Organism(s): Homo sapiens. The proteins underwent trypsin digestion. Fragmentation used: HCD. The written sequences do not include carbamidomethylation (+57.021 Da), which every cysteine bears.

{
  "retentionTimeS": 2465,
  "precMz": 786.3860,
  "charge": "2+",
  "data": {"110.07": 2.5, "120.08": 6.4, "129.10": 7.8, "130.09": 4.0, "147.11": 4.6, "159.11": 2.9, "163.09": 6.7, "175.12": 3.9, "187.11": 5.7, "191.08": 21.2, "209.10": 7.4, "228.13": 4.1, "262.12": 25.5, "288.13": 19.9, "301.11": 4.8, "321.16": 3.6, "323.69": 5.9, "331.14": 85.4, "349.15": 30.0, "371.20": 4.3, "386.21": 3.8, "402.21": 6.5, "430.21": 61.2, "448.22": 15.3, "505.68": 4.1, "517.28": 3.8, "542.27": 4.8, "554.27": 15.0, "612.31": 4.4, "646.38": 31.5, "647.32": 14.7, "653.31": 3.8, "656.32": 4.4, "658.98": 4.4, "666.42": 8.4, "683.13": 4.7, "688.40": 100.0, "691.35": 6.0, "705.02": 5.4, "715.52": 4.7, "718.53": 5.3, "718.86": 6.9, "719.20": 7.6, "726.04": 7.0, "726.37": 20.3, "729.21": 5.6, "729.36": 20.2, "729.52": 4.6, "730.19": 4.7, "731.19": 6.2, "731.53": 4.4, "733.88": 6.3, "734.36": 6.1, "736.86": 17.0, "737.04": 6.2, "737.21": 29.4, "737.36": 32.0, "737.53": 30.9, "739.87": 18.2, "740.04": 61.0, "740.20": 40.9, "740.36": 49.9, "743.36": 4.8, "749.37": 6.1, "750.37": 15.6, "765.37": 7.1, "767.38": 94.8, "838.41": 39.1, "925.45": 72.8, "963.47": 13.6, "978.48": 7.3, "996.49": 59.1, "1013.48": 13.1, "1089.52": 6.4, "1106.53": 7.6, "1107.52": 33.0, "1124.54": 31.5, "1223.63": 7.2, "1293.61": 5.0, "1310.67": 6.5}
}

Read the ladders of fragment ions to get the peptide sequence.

Precursor at m/z 786.3860 and 2+, hence neutral mass 1570.757 Da.

Series: y; read from: C-terminus; start: water plus a proton (19.018):
y1 147.11: +128.09 = K
y3 371.20: +224.09 = possibly H + S
y5 542.27: +171.07 = possibly G + N
y7 767.38: +225.11 = possibly P + Q
y8 838.41: +71.03 = A
y9 925.45: +87.04 = S
y10 996.49: +71.04 = A
y11 1124.54: +128.05 = Q
y12 1223.63: +99.09 = V
y13 1310.67: +87.04 = S
The gap from the last y ion to the whole peptide (MH+) is 261.09, which corresponds to possibly C(+57.02) + T, or F + N, or M(+15.99) + N

b ions in order from the N-terminus, measured from a proton (1.007):
b1 191.08: +190.07 = F with the terminal +43.01
b2 262.12: +71.04 = A
b3 349.15: +87.03 = S
b4 448.22: +99.07 = V
b6 647.32: +199.10 = possibly A + Q

The steps fix (carb)-FASVQASA[225.11][171.07][224.09]K, where a mass stands for residues that they leave open.

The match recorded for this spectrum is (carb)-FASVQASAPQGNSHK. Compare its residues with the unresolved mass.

PQ accounts for the 225.11 gap (calc. 225.111).
GN accounts for the 171.07 gap (calc. 171.064).
SH accounts for the 224.09 gap (calc. 224.091).
The whole peptide comes to 1570.749 Da, against 1570.757 measured.

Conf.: almost certain
Fragment annotation: [(767.38, "y(7)"), (331.14, "b(3)-H2O"), (925.45, "y(9)"), (430.21, "b(4)-H2O"), (996.49, "y(10)"), (838.41, "y(8)"), (1107.52, "y(11)-NH3"), (1124.54, "y(11)"), (349.15, "b(3)"), (262.12, "b(2)"), (191.08, "b(1)"), (750.37, "y(7)-NH3"), (448.22, "b(4)"), (554.27, "y(11)-NH3^2"), (647.32, "b(6)"), (1013.48, "b(10)-NH3"), (129.10, "y(1)-H2O"), (1106.53, "y(11)-H2O"), (978.48, "y(10)-H2O"), (1223.63, "y(12)"), (163.09, "a(1)"), (1310.67, "y(13)"), (120.08, "immonium F"), (749.37, "y(7)-H2O"), (691.35, "y(14)^2"), (187.11, "internal SV"), (1293.61, "y(13)-NH3"), (542.27, "y(5)"), (147.11, "y(1)"), (612.31, "y(12)^2"), (371.20, "y(3)"), (228.13, "internal VQ"), (130.09, "y(1)-NH3"), (653.31, "y(6)-NH3"), (321.16, "a(3)"), (159.11, "internal SV-CO"), (110.07, "immonium H")]